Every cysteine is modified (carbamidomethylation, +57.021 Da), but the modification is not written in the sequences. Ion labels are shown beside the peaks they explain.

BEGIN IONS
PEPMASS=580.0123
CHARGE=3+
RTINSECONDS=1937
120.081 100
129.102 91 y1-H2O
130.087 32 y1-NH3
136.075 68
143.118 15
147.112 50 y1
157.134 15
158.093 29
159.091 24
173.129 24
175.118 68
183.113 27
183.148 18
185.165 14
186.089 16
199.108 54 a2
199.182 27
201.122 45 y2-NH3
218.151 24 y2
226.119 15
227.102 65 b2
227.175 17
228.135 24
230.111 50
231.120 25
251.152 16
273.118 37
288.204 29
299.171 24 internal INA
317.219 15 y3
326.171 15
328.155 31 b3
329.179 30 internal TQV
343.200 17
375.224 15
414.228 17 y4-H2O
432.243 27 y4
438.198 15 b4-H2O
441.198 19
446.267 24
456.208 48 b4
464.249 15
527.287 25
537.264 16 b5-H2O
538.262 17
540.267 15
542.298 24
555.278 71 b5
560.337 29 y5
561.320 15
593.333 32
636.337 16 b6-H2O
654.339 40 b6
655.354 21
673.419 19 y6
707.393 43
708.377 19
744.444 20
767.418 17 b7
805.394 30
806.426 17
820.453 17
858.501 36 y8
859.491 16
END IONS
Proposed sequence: PETQVVLINAIKDVAK - 90%
Modified residues: none
Molecular formula: C78H136N20O24
Calculated mass: 1737.0036 Da
Mass error: +6.6 ppm
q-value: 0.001
Protein: Talin-2 (Tln2, Q71LX4)
Measured neutral mass: 1737.015 Da
Order taken from the database: P1-E2, N9-A10

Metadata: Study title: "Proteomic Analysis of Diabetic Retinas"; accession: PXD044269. Organism of origin: Mus musculus. Recorded for this sample: strain: C57BL/6J; material: retina; extract: global proteome (no glycan enrichment). Digestion of the proteins employed trypsin. Instrument: LTQ Orbitrap Velos; fragmentation: HCD.